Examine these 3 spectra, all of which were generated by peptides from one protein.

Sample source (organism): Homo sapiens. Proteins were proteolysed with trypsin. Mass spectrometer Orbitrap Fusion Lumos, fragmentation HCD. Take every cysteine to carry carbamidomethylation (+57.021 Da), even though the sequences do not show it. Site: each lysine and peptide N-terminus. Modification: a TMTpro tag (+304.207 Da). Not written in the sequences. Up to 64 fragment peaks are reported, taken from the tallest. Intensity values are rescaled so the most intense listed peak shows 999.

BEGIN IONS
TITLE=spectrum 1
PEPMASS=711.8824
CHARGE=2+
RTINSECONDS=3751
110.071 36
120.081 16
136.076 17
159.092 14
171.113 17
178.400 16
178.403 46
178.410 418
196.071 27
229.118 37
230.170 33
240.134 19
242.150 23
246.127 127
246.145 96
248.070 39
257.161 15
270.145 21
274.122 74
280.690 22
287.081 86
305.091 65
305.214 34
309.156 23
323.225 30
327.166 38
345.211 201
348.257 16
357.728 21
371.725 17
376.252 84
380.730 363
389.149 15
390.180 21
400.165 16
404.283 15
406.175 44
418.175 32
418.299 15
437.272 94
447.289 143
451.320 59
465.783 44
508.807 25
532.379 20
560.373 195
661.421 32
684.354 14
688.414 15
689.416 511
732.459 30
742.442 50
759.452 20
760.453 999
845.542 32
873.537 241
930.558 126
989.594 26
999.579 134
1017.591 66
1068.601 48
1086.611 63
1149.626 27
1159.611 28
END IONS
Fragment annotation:
| m/z | ion |
|---|---|
| 246.15 | y2 +LN |
| 406.18 | y3 +C |
| 376.25 | b1 +A |
| 447.29 | b2 +A |
| 560.37 | b3 +L |
| 689.42 | b4 +E |
| 760.45 | b5 +A |
| 873.54 | b6 +L |
| 930.56 | b7 +G |
| 1017.59 | b8 +S |
| 229.12 | y2-NH3 |
| 389.15 | y3-NH3 |
| 742.44 | b5-H2O |
| 999.58 | b8-H2O |
| 1159.61 | b9-H2O |
| 348.26 | a1 |
| 532.38 | a3 |
| 661.42 | a4 |
| 732.46 | a5 |
| 845.54 | a6 |
| 989.59 | a8 |
| 171.11 | internal-LG |
| 242.15 | internal-ALG |
| 246.13 | internal-CL-CO |
| 248.07 | internal-SC |
| 274.12 | internal-CL |
| 287.08 | internal-GSC-H2O |
| 305.09 | internal-GSC |
| 418.18 | internal-LGSC |
| 305.21 | cleaved tag |
ID: AALEALGSCLN - 99%

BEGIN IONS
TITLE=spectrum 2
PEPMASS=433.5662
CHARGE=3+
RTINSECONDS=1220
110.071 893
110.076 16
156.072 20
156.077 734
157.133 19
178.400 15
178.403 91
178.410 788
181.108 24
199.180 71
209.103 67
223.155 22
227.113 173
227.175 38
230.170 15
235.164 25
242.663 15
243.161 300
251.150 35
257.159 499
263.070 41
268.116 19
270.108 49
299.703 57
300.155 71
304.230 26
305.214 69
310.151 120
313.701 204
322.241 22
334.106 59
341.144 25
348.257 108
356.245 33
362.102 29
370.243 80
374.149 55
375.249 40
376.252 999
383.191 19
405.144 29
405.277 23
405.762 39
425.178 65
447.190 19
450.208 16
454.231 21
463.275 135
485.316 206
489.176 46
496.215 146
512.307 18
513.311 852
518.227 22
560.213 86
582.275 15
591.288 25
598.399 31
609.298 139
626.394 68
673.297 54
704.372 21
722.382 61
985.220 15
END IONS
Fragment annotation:
| m/z | ion |
|---|---|
| 156.08 | y1 +H |
| 227.11 | y2 +A |
| 374.15 | y3 +M[+15.9949] |
| 489.18 | y4 +D |
| 560.21 | y5 +A |
| 673.30 | y6 +L |
| 376.25 | b1 +A |
| 513.31 | b2 +H |
| 257.16 | b2++ |
| 626.39 | b3 +L |
| 313.70 | b3++ |
| 370.24 | b4++ +L |
| 405.76 | b5++ +A |
| 463.28 | b6++ +D |
| 209.10 | y2-H2O |
| 310.15 | y3-CH4SO |
| 425.18 | y4-CH4SO |
| 496.22 | y5-CH4SO |
| 609.30 | y6-CH4SO |
| 722.38 | y7-CH4SO |
| 348.26 | a1 |
| 485.32 | a2 |
| 598.40 | a3 |
| 199.18 | internal-LL-CO |
| 223.16 | internal-HL-CO |
| 227.18 | internal-LL |
| 251.15 | internal-HL |
| 263.07 | internal-DM[+15.9949] |
| 300.16 | internal-LAD |
| 334.11 | internal-ADM[+15.9949] |
| 405.14 | internal-ADM[+15.9949]A |
| 447.19 | internal-LADM[+15.9949] |
| 110.07 | H immonium |
| 305.21 | cleaved tag |
ID: AHLLADM[+15.9949]AH - 99%

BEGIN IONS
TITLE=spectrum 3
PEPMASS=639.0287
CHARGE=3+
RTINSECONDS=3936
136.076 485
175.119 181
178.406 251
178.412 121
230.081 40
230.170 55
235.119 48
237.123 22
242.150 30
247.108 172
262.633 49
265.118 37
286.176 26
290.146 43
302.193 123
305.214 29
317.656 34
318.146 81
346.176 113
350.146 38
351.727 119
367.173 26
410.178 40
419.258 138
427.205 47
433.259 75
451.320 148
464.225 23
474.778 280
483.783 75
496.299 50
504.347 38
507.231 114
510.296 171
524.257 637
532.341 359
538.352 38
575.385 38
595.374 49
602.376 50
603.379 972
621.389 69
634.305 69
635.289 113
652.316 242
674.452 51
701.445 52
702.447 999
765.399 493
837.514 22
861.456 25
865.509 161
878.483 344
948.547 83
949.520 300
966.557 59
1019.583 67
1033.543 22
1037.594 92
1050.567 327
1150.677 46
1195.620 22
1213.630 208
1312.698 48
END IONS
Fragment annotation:
| m/z | ion |
|---|---|
| 175.12 | y1 +R |
| 290.15 | y2 +D |
| 427.21 | y3 +H |
| 524.26 | y4 +P |
| 262.63 | y4++ |
| 652.32 | y5 +Q |
| 765.40 | y6 +L |
| 878.48 | y7 +L |
| 949.52 | y8 +A |
| 1050.57 | y9 +T |
| 1213.63 | y10 +Y |
| 1312.70 | y11 +V |
| 419.26 | b1 +N |
| 532.34 | b2 +L |
| 603.38 | b3 +A |
| 702.45 | b4 +V |
| 865.51 | b5 +Y |
| 966.56 | b6 +T |
| 1037.59 | b7 +A |
| 1150.68 | b8 +L |
| 410.18 | y3-NH3 |
| 507.23 | y4-NH3 |
| 634.31 | y5-H2O |
| 635.29 | y5-NH3 |
| 317.66 | y5-H2O++ |
| 318.15 | y5-NH3++ |
| 861.46 | y7-NH3 |
| 1033.54 | y9-NH3 |
| 1195.62 | y10-H2O |
| 948.55 | b6-H2O |
| 1019.58 | b7-H2O |
| 504.35 | a2 |
| 575.39 | a3 |
| 674.45 | a4 |
| 837.51 | a5 |
| 235.12 | internal-PH |
| 237.12 | internal-YT-CO |
| 242.15 | internal-LQ |
| 247.11 | internal-YT-H2O |
| 265.12 | internal-YT |
| 286.18 | internal-TAL |
| 350.15 | internal-PHD |
| 136.08 | Y immonium |
| 305.21 | cleaved tag |
ID: NLAVYTALLQPHDR - 99%

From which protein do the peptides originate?
Serine hydroxymethyltransferase, mitochondrial (SHMT2, P34897).

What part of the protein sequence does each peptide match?
AALEALGSCLN (83-93), NLAVYTALLQPHDR (147-160), AHLLADMAH (246-254).

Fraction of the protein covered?
A total of 34 of 504 residues (7%).